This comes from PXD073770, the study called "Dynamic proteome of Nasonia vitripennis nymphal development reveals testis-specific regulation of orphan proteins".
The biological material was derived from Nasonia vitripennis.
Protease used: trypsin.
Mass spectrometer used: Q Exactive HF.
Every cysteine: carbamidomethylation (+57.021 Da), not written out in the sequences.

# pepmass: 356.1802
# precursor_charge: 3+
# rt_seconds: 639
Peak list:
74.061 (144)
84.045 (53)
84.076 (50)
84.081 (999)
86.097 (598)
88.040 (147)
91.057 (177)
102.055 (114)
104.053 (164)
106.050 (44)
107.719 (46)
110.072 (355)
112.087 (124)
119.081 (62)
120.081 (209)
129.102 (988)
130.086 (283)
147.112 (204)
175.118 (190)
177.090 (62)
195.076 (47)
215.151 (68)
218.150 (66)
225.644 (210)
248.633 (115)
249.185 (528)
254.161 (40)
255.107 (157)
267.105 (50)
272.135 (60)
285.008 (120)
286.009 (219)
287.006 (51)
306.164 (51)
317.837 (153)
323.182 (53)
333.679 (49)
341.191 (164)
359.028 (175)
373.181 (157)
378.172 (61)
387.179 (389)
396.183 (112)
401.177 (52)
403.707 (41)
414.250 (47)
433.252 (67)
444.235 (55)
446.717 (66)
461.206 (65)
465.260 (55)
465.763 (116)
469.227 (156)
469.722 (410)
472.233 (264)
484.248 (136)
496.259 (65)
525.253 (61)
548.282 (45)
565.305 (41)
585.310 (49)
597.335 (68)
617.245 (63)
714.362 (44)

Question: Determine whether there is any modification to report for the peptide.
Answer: No modification to report.

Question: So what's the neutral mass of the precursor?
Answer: It is 1065.519 Da, since (m/z − 1.00728) × 3 gives that value.

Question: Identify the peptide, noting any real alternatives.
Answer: {"DRETDRFK": "confident"}

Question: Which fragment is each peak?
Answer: 147.112 = y1 | 74.061 = y1²⁺ | 225.644 = y3²⁺ | 565.305 = y4 | 333.679 = y5²⁺ | 317.837 = y7³⁺ | 272.135 = b2 | 401.177 = b3 | 617.245 = b5 | 387.179 = b6²⁺ | 129.102 = y1-H2O | 130.086 = y1-NH3 | 433.252 = y3-NH3 | 548.282 = y4-NH3 | 255.107 = b2-NH3 | 378.172 = b6-H2O²⁺ | 88.040 = a1 | 373.181 = a3 | 84.045 = immonium E-H2O | 84.081 = immonium K-NH3 | 102.055 = immonium E | 112.087 = immonium R-NH3 | 120.081 = immonium F
Likely interfering peptide: RPSMIEHAK, charge 3, m/z 356.86; its peaks: 218.150 = y2 | 254.161 = b2 | 341.191 = b3 | 472.233 = b4 | 484.248 = y4 | 597.335 = y5 | 714.362 = b6